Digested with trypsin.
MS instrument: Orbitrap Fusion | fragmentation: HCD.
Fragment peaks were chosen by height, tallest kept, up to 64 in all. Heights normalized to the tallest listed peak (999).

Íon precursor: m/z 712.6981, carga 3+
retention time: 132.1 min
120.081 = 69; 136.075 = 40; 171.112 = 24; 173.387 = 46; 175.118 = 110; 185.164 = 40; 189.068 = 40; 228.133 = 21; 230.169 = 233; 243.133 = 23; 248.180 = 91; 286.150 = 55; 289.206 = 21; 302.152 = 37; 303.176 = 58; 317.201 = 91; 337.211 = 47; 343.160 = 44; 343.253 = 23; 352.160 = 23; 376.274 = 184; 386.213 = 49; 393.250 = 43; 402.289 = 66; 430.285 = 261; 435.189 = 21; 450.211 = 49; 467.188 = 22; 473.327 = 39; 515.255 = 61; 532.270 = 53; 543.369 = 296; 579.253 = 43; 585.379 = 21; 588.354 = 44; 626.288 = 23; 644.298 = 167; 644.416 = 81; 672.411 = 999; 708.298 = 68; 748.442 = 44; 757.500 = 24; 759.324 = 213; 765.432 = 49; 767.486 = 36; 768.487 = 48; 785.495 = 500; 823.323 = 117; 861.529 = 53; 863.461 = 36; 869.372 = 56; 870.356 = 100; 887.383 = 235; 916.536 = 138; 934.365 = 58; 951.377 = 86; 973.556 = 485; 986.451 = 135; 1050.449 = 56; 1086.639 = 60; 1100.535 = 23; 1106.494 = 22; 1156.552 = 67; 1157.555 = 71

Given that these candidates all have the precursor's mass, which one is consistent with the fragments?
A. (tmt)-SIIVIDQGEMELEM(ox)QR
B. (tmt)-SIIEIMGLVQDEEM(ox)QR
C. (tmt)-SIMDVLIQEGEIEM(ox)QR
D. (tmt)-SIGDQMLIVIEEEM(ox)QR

The answer is B. Matched b and y ions stand at 7 for A, 16 for B, 6 for C and 7 for D.

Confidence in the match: 99%
Explained peaks: 175.118 is y1 +R; 303.176 is y2 +Q; 450.211 is y3 +M(ox); 579.253 is y4 +E; 708.298 is y5 +E; 823.323 is y6 +D; 951.377 is y7 +Q; 1050.449 is y8 +V; 317.201 is b1 +(tmt)-S; 430.285 is b2 +I; 543.369 is b3 +I; 672.411 is b4 +E; 785.495 is b5 +I; 916.536 is b6 +M; 973.556 is b7 +G; 1086.639 is b8 +L; 286.150 is y2-NH3; 386.213 is y3-CH4SO; 515.255 is y4-CH4SO; 644.298 is y5-CH4SO; 759.324 is y6-CH4SO; 887.383 is y7-CH4SO; 467.188 is y7-H2O^2+; 986.451 is y8-CH4SO; 1156.552 is y10-CH4SO; 767.486 is b5-H2O; 289.206 is a1; 402.289 is a2; 644.416 is a4; 757.500 is a5; 171.112 is GL internal; 189.068 is MG internal; 228.133 is VQ internal; 243.133 is IE internal; 302.152 is IMG internal; 343.160 is VQD internal; 230.169 is cleaved tag; 1157.555 is y10-CH4SO M+1